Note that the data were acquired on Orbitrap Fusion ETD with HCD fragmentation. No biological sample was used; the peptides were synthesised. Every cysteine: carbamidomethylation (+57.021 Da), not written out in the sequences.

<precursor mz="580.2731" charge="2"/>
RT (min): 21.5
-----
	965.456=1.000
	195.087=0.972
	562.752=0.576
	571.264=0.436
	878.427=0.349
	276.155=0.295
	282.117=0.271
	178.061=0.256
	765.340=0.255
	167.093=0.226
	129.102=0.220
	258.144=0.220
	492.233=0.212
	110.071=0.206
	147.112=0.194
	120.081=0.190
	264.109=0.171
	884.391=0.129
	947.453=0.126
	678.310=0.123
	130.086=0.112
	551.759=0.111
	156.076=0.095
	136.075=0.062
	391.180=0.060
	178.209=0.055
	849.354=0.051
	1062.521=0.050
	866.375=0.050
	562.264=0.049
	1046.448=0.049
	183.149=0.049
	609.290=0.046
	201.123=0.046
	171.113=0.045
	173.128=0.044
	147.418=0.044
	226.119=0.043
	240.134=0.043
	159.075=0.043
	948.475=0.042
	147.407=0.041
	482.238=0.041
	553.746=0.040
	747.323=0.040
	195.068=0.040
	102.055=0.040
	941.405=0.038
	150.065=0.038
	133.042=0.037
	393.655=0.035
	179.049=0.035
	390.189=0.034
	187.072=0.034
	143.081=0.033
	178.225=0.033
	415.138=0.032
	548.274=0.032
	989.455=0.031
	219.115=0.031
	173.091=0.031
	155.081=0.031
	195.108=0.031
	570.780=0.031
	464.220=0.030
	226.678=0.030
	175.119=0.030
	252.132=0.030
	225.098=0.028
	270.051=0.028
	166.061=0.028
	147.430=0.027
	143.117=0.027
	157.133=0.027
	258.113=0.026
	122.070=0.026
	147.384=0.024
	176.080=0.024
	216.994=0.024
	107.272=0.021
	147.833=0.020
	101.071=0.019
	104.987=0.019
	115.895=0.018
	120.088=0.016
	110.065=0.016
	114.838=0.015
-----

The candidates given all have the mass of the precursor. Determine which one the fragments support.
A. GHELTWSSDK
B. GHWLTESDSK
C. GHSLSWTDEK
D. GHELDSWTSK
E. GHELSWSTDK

The peptide is GHSLSWTDEK (C). Matched b and y fragment ions: 4 for A, 5 for B, 13 for C, 4 for D and 4 for E.

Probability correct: 99%
Peak assignments: imm(E) 102.055, imm(H) 110.071, y1-H2O+ 129.102, y1-NH3+ 130.086, y1+ 147.112, a2+ 167.093, int(SL-CO) 173.128, b2+ 195.087, int(SL) 201.123, int(HS) 225.098, y2-H2O+ 258.144, b3-H2O+ 264.109, y2+ 276.155, b3+ 282.117, y3+ 391.180, b5-H2O+ 464.220, b5+ 482.238, y4+ 492.233, y9++ 551.759, precursor-H2O++ 571.264, y5+ 678.310, y6-H2O+ 747.323, y6+ 765.340, b8-H2O+ 866.375, y7+ 878.427, b8+ 884.391, y8-H2O+ 947.453, y8+ 965.456